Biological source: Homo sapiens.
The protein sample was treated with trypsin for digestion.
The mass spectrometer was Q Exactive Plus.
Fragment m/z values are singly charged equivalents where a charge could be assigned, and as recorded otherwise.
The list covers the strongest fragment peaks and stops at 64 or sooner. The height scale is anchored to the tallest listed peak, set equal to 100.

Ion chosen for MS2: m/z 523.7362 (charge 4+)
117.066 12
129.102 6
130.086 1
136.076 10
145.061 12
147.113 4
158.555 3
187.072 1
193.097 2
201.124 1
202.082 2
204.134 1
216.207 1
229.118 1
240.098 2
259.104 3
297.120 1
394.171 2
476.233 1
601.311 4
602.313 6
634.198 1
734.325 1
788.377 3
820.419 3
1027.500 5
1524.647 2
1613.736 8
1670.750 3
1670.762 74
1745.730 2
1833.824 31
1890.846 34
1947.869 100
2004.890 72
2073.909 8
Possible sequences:
- SGEPAC[Carbamidomethyl]TMDQARGLDDAAAR, 20%
- ADEDHYREQQALNESSAK via the M+1 peak, 10%
- anything else, 70%
Neutral mass: 2090.916 Da
Ion assignments, assuming the first: y18 at 1947.869 | y19 at 2004.890 | b2 at 145.061 | a2 at 117.066 | y8 at 788.377 | int(LD-CO) at 201.124 | int(LD) at 229.118 | int(GE) at 187.072